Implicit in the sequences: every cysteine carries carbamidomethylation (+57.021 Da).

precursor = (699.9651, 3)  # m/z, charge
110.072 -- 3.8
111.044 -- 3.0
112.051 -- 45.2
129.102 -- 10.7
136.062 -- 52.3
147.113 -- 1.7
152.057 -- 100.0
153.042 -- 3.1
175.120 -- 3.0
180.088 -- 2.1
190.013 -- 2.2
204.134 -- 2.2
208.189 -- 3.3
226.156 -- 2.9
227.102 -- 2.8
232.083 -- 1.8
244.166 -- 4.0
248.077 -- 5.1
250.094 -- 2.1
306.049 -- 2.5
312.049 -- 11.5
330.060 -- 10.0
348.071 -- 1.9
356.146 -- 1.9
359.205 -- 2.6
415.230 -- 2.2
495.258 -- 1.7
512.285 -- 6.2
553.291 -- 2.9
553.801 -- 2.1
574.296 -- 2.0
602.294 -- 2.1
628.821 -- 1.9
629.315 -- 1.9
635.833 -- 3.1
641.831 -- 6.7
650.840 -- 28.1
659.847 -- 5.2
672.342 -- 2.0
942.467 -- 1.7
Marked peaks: {"147.113": "y1 +K", "204.134": "y2 +G", "415.230": "y4 +PN", "512.285": "y5 +P", "226.156": "b2 +KP", "129.102": "y1-H2O", "495.258": "y5-NH3", "110.072": "H immonium"}
Ranked matches:
1. KPEEPQEES[Phospho]DHEAPPNGK [90%]
PTMs: phosphorylation on S9
Calculated monoisotopic mass: 2096.8688 Da
Error: +2.2 ppm
Explained intensity: 9%
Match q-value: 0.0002
From protein: Vacuolar morphogenesis protein AvaB (NCU01539, F5HBK9)
Position in protein: 494-511
Taxon: Neurospora crassa
Precursor neutral mass: 2096.873 Da
Residues the ladder does not order: K1-P2, E3-A13, P15-N16

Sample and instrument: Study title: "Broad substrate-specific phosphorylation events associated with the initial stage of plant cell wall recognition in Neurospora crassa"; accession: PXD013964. The sample under study is from Neurospora crassa. Sample conditions: strain: FGSC 2489; genotype: wild type; medium: Vogel's salts, pre-grown on 2% sucrose; treatment: D-glucose; dose: 2 mM; time: 2 minute; extract: IMAC phosphopeptide enrichment. The protease used was trypsin. MS instrument: Q Exactive.